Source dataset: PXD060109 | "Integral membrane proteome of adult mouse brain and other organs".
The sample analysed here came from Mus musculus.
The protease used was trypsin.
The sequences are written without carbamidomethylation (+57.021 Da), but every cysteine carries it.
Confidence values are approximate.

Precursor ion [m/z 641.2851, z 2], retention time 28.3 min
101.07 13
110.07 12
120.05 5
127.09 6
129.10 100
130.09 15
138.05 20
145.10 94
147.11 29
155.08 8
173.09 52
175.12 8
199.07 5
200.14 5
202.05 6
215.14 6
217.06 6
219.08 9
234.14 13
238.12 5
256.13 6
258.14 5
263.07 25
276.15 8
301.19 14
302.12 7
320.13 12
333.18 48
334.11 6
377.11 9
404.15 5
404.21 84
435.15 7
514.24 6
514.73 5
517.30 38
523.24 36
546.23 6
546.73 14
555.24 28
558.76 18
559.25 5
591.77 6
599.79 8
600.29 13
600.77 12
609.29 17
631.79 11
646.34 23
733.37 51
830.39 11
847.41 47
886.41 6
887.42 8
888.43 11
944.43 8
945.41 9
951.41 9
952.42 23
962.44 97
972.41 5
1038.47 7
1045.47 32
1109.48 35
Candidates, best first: {"TAM[Oxidation]DNSEIAGEK": "99%"}
Modifications: oxidation on M3; Formula: C50H84N14O23S; Intensity explained: 77%; Bond coverage: 10 of 11; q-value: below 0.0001; Protein: MICOS complex subunit Mic60 (Immt, Q8CAQ8); Stretches of unproven order: T1-A2
Labelled peaks: 129.10 y1-H2O | 962.44 y9 | 145.10 a2 | 404.21 y4 | 173.09 b2 | 733.37 y7 | 333.18 y3 | 847.41 y8 | 517.30 y5 | 523.24 y10-CH4SO^2+ | 1109.48 y10 | 1045.47 y10-CH4SO | 147.11 y1 | 555.24 y10^2+ | 263.07 internal M[Oxidation]D | 646.34 y6 | 609.29 precursor-CH4SO^2+ | 130.09 y1-NH3 | 546.73 y10-NH3^2+ | 320.13 b3 | 830.39 y8-NH3 | 377.11 internal M[Oxidation]DN | 219.08 internal AM[Oxidation] | 945.41 y9-NH3 | 276.15 y2 | 155.08 b2-H2O | 944.43 y9-H2O | 435.15 b4 | 302.12 b3-H2O | 334.11 internal AM[Oxidation]D | 256.13 b3-CH4SO | 546.23 y10-H2O^2+ | 258.14 y2-H2O